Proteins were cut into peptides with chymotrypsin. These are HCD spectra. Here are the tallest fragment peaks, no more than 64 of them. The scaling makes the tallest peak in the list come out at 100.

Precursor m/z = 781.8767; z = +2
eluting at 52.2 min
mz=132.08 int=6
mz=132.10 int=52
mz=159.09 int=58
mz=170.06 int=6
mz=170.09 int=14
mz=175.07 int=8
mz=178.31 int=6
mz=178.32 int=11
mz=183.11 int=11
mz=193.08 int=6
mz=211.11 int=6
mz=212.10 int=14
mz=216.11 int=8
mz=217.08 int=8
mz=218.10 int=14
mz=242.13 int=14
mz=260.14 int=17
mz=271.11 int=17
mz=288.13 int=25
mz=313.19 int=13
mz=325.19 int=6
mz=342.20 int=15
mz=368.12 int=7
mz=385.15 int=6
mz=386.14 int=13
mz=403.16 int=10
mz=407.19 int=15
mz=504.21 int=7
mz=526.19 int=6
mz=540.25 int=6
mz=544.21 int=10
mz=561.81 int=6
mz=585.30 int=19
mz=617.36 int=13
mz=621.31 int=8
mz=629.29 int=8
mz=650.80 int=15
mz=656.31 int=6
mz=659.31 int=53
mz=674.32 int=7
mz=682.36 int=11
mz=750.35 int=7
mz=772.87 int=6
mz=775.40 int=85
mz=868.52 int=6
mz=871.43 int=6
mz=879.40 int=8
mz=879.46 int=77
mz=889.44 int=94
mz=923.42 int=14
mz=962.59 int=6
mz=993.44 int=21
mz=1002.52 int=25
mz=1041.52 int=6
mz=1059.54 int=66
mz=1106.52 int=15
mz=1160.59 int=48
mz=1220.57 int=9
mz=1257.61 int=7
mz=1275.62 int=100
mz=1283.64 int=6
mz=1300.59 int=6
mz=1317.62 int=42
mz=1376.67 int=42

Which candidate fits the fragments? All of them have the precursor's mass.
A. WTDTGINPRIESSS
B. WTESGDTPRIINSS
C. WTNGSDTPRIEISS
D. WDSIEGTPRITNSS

Chosen: A (WTDTGINPRIESSS). Totals of matched b and y ions: 14 for A, 7 for B, 6 for C and 2 for D.

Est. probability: 0.99
Interpreted peaks: imm. W = 159.09, y2-H2O = 175.07, y2 = 193.08, internal NP = 212.10, internal TD = 217.08, a2 = 260.14, b2 = 288.13, internal INP = 325.19, b3-H2O = 385.15, b3 = 403.16, b4 = 504.21, b6-H2O = 656.31, b6 = 674.32, precursor-H2O²⁺ = 772.87, y7 = 775.40, y8-H2O = 871.43, y8 = 889.44, y9 = 1002.52, b9 = 1041.52, y10 = 1059.54, y11 = 1160.59, y12-H2O = 1257.61, y12 = 1275.62, b11 = 1283.64, y13 = 1376.67